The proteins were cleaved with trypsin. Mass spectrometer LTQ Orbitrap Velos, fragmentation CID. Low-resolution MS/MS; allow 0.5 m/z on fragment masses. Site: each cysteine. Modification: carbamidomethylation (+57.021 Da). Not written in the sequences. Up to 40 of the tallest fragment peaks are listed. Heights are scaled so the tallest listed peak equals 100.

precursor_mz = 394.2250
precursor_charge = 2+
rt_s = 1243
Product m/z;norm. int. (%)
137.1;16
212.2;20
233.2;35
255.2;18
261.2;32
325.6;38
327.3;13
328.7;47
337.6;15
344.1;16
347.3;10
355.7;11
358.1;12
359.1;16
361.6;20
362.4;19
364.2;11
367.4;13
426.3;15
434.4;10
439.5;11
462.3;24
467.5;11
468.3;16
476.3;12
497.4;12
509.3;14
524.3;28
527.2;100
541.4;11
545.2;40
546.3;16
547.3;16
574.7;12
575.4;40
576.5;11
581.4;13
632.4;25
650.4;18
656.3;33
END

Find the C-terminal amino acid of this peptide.
Arginine, written R.

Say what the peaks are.
  527.2 y5+
  233.2 a2+
  261.2 b2+
  344.1 b3-H2O+
  426.3 y4+
  509.3 y5-H2O+

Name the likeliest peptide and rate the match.
IFTGSTR(+6), 0.90

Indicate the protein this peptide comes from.
Brefeldin A-inhibited guanine nucleotide-exchange protein 1 (ARFGEF1, Q9Y6D6), residues 1128 to 1134; number of other genes with the same peptide: 1.